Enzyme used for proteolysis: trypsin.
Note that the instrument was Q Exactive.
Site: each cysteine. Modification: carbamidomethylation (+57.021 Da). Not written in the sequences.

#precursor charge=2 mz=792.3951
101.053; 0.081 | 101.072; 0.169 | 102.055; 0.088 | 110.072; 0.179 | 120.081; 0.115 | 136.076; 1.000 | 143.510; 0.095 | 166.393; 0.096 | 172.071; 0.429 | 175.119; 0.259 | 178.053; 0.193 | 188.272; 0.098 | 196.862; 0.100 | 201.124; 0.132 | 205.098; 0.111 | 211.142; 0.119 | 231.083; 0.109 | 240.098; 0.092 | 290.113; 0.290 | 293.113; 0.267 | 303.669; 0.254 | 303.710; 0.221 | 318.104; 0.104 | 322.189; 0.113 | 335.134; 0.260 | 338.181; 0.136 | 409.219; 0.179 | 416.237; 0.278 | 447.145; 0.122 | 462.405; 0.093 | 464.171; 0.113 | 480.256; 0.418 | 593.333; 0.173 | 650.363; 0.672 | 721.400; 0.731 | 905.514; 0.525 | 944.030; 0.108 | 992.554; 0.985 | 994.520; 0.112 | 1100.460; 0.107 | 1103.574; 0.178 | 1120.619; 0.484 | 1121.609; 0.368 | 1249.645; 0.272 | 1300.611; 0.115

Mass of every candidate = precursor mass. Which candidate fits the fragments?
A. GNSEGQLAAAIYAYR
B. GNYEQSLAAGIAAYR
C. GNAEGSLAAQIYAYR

Option B.

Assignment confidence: 99%
Identified fragments:
101.07 immonium Q
102.06 immonium E
136.08 immonium Y
172.07 b(2)
175.12 y(1)
201.12 internal-SL
293.11 internal-YE
318.10 b(3)-NH3
335.13 b(3)
338.18 y(2)
409.22 y(3)
447.15 b(4)-NH3
464.17 b(4)
480.26 y(4)
593.33 y(5)
650.36 y(6)
721.40 y(7)
905.51 y(9)
992.55 y(10)
1103.57 y(11)-NH3
1120.62 y(11)
1249.65 y(12)